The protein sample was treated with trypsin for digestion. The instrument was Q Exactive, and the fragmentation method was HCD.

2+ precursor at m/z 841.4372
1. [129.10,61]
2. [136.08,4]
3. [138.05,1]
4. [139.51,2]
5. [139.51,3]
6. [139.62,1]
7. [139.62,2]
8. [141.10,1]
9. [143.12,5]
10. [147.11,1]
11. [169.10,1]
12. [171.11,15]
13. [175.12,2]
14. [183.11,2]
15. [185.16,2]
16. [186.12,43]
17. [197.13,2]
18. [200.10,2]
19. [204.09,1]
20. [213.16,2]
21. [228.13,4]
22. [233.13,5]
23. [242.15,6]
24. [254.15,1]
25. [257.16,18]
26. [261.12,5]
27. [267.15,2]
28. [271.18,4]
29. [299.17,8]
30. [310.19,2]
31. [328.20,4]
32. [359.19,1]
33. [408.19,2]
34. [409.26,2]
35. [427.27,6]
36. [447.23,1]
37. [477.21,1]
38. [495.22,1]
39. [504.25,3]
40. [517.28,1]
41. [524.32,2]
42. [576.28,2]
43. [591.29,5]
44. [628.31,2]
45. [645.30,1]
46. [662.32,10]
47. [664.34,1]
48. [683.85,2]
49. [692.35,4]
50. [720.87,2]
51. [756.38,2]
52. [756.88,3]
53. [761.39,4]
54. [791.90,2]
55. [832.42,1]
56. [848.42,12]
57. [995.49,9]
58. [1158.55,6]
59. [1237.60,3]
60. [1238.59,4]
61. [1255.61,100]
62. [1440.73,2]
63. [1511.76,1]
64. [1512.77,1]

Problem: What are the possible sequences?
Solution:
1) VAAGKPYFSVASGGGTGR | 99%

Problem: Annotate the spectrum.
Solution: 1255.61 -> y13, 186.12 -> internal-GK, 257.16 -> internal-AGK, 171.11 -> b2, 848.42 -> y10, 662.32 -> y8, 995.49 -> y11, 299.17 -> b4, 242.15 -> b3, 1158.55 -> y12, 427.27 -> b5, 591.29 -> y7, 143.12 -> a2, 261.12 -> internal-PY, 233.13 -> internal-PY-CO, 328.20 -> internal-AAGK, 271.18 -> a4, 761.39 -> y9, 1238.59 -> y13-H2O+i, 692.35 -> y14²⁺, 136.08 -> Y immonium, 1237.60 -> y13-H2O, 504.25 -> y6, 756.88 -> y16²⁺+i, 408.19 -> internal-PYF, 628.31 -> y13²⁺, 409.26 -> b5-H2O, 756.38 -> y16²⁺, 791.90 -> y17²⁺, 1440.73 -> y15, 175.12 -> y1, 200.10 -> internal-AAG, 720.87 -> y15²⁺, 524.32 -> b6, 495.22 -> internal-PYFS, 447.23 -> y5, 1512.77 -> y16+i, 832.42 -> p-H2O²⁺, 1511.76 -> y16, 645.30 -> y8-NH3

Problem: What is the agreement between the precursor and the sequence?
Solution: Theoretical m/z 841.4365; mass error +0.9 ppm.

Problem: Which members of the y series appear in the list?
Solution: y1, y5, y6, y7, y8, y9, y10, y11, y12, y13, y14, y15, y16 and y17.